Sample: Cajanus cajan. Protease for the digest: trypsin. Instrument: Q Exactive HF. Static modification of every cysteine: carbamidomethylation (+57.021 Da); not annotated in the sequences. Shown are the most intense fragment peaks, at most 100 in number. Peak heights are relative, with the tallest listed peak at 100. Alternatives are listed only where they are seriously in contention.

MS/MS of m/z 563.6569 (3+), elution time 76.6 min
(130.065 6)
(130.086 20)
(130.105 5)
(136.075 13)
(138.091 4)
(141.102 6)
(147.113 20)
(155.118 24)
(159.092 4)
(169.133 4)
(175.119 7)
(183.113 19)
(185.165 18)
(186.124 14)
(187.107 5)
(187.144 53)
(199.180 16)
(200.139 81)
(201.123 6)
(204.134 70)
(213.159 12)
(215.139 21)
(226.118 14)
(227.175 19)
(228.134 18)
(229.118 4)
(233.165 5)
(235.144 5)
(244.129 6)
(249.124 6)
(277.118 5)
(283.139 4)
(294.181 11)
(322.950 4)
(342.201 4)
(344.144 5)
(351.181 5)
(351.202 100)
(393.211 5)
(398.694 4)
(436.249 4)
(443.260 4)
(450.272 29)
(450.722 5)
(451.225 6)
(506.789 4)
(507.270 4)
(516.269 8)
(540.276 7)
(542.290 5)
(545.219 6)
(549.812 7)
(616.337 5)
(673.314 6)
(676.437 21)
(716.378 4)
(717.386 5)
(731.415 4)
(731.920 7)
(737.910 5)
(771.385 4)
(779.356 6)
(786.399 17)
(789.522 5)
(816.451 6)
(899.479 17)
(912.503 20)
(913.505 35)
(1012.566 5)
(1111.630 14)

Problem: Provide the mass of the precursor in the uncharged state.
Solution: Applying (m/z − 1.00728) × 3 yields 1687.949 Da.

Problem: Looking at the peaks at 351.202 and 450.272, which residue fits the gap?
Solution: Subtraction gives 99.070, which matches the residue mass of valine (V) (99.068).

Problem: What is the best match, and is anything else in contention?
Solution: NLKADKDDLILVFGK
ID confidence: very high, 99%

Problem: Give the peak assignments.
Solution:
* 351.202 = y3+
* 200.139 = a2+
* 204.134 = y2+
* 450.272 = y4+
* 676.437 = y6+
* 147.113 = y1+
* 130.086 = y1-NH3+
* 227.175 = int LI
* 228.134 = b2+
* 185.165 = int LV-CO
* 199.180 = int LI-CO
* 186.124 = y2-H2O+
* 213.159 = int LV
* 731.920 = y13++ iso1
* 201.123 = int DL-CO
* 244.129 = int DK
* 344.144 = int DDL
* 187.107 = y2-NH3+
* 542.290 = b5+
* 393.211 = b7++
* 789.522 = y7+
* 450.722 = b8++
* 443.260 = int KADK
* 507.270 = b9++
* 229.118 = int DL
* 731.415 = y13++
* 342.201 = int DLI

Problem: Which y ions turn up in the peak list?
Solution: y1, y2, y3, y4, y6, y7 and y13.